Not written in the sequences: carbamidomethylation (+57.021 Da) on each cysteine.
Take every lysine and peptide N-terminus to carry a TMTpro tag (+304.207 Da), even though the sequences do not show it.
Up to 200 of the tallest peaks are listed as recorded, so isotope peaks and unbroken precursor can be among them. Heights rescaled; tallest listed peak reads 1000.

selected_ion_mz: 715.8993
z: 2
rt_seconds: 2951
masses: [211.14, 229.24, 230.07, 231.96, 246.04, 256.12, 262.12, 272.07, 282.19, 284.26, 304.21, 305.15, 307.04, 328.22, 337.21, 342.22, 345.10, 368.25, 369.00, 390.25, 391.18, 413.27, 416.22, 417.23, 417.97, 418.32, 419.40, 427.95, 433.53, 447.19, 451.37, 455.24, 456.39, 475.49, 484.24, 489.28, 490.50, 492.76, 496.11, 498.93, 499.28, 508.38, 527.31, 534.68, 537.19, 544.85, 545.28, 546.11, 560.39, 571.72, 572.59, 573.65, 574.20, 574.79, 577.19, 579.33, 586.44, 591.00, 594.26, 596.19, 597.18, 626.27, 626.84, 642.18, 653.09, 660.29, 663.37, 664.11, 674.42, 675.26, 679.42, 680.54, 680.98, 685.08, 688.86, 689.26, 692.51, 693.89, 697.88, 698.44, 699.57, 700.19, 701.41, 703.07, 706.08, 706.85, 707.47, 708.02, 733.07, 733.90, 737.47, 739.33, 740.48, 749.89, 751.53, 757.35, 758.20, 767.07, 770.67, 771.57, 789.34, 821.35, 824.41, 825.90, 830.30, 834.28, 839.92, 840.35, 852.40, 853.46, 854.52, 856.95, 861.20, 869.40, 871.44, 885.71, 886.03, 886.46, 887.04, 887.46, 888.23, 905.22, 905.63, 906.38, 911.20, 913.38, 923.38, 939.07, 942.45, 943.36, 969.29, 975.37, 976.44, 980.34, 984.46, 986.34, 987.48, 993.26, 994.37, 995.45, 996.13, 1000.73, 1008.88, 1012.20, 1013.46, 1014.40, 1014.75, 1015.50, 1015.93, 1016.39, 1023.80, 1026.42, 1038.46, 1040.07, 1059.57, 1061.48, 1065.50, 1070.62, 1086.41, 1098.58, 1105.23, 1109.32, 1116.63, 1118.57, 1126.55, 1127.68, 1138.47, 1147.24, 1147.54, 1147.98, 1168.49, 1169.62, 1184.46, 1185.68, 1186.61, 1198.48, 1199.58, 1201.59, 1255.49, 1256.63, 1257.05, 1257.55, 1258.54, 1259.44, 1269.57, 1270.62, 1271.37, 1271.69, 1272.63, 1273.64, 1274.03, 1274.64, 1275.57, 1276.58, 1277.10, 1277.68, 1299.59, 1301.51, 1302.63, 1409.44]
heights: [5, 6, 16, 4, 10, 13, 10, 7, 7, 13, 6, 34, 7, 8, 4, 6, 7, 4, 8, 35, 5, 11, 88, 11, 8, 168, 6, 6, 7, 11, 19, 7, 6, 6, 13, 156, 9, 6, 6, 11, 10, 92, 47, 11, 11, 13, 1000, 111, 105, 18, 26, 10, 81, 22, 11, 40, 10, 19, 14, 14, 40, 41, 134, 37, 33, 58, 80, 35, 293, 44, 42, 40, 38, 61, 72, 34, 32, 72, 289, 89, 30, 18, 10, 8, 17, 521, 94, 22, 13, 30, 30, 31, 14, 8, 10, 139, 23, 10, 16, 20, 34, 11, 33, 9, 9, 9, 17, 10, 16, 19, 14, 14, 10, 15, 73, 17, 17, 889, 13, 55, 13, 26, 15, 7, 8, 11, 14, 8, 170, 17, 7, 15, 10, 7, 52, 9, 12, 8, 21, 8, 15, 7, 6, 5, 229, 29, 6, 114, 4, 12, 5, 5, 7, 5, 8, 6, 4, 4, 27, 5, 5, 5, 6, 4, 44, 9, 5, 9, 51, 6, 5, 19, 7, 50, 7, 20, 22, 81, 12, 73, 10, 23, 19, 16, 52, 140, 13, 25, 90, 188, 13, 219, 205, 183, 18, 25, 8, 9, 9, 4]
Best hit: LAANPDEAVAR (confidence 0.99)
Mods: only the fixed ones
Formula: C55[13C]7H104N16[15N]2O20
Calculated mass: 1429.7850 Da
Bonds covered: 10 of 10
Protein: Succinate--CoA ligase [ADP-forming] subunit beta (sucC, A0A291QEH8)
Species: Streptomyces formicae
Assigned peaks: 416.22 [y4] | 545.28 [y5] | 660.29 [y6] | 757.35 [y7] | 871.44 [y8] | 942.45 [y9] | 1013.46 [y10] | 418.32 [b1] | 489.28 [b2] | 560.39 [b3] | 674.42 [b4] | 771.57 [b5] | 886.46 [b6] | 1015.50 [b7] | 1086.41 [b8] | 1185.68 [b9] | 1256.63 [b10] | 527.31 [y5-H2O] | 739.33 [y7-H2O] | 390.25 [a1] | 706.85 [prec-H2O(2+)] | 417.23 [y4 isotope] | 419.40 [b1 isotope] | 546.11 [y5 isotope] | 675.26 [b4 isotope] | 740.48 [y7-H2O isotope] | 758.20 [y7 isotope] | 943.36 [y9 isotope] | 1014.40 [y10 isotope] | 1186.61 [b9 isotope]

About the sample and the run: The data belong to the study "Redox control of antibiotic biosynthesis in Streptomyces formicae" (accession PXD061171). The biological source of the sample is Streptomyces formicae. Recorded for this sample: material: whole-cell biomass; medium: SFM agar; time: 5 days growth. Digestion was done with trypsin. The instrument was Orbitrap Eclipse, and the fragmentation method was CID. Expect fragment mass errors of up to 0.5 m/z.